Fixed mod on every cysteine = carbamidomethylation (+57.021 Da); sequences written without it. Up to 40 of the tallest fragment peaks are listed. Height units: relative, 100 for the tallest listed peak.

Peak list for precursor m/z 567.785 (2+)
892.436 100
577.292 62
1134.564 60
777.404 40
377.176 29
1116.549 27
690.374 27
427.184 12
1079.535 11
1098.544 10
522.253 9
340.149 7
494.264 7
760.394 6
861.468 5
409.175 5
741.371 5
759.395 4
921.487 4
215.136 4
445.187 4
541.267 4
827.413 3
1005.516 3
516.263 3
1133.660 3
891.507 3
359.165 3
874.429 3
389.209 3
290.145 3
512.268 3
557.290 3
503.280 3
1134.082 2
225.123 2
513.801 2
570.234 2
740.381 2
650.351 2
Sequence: ELDSLK[Lactyl]SDR
Chance of being right: 0.90
Modified residues: lactylation on K6
Organism: Mus musculus
Residues whose order the peaks leave open: D8-R9
Identified fragments:
- 892.436: y_7
- 577.292: y_4
- 1134.564: precursor
- 777.404: y_6
- 377.176: y_3
- 690.374: y_5
- 427.184: b_4-18
- 340.149: b_3-18
- 494.264: y_8-18^2
- 741.371: b_6-17
- 759.395: y_6-18
- 215.136: a_2
- 445.187: b_4
- 827.413: b_7-18
- 1005.516: y_8
- 516.263: int DSLK[Lactyl]
- 359.165: y_3-18
- 874.429: y_7-18
- 389.209: y_6^2
- 290.145: y_2
- 225.123: b_2-18
- 740.381: b_6-18

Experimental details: The sample was sourced from Mus musculus. Enzyme: trypsin. Acquisition was done on timsTOF Pro. Note that fragments of known charge are reported as if singly charged.